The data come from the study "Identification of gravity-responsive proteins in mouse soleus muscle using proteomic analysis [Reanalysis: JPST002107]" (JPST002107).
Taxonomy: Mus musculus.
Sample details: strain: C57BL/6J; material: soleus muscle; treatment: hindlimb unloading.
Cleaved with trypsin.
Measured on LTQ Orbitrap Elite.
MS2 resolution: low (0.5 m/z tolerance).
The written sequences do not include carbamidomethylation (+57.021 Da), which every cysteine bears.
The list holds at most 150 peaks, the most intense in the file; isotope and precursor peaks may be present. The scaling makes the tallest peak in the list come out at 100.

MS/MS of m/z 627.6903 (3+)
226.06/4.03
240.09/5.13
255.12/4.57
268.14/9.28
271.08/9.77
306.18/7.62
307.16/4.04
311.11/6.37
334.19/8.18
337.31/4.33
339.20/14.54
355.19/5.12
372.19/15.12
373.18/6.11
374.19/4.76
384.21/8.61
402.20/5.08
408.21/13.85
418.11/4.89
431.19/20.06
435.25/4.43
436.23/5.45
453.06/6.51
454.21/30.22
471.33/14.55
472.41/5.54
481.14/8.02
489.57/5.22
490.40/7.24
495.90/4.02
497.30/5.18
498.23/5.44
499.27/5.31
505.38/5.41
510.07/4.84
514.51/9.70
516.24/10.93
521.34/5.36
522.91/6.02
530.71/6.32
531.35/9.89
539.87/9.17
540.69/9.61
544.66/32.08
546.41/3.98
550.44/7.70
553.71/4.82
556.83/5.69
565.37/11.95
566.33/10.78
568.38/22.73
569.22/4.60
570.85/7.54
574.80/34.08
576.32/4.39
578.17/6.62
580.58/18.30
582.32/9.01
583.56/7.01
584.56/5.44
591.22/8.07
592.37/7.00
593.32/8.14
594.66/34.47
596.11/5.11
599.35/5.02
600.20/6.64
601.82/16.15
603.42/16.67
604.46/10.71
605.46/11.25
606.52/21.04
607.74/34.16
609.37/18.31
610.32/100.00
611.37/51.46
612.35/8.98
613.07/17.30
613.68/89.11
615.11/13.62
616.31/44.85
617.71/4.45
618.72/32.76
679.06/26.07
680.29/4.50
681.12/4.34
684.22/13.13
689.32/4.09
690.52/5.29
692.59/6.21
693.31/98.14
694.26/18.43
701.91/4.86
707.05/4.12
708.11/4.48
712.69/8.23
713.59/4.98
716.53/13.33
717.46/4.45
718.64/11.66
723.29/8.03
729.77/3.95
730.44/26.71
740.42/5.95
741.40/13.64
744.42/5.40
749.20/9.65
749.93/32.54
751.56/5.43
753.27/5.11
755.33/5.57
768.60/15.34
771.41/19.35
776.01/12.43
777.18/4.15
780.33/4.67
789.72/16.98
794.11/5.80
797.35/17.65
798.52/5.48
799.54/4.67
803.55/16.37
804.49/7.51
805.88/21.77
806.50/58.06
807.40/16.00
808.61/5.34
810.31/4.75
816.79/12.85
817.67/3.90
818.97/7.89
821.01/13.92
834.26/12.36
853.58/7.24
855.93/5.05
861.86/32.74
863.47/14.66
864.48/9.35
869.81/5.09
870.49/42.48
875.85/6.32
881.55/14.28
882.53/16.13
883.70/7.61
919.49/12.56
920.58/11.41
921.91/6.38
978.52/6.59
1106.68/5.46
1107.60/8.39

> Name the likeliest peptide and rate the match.
[Carbamyl]-VQLLHTQNTSLINTKK
Certainty: 85%
Other possibilities: none of these, probability 15%

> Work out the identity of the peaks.
693.31 [y12++]; 616.31 [b5-H2O]; 870.49 [y15++]; 805.88 [y14++]; 603.42 [y5]; 803.55 [y7]; 863.47 [b7]; 716.53 [y6]; 271.08 [b2]; 864.48 [b7 isotope]; 539.87 [b9++]; 384.21 [b3]; 804.49 [y7 isotope]; 490.40 [y4]; 497.30 [b4]

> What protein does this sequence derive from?
Myosin-2 (Myh2, G3UW82), residues 1720 to 1735 (other genes whose proteins hold it: 3).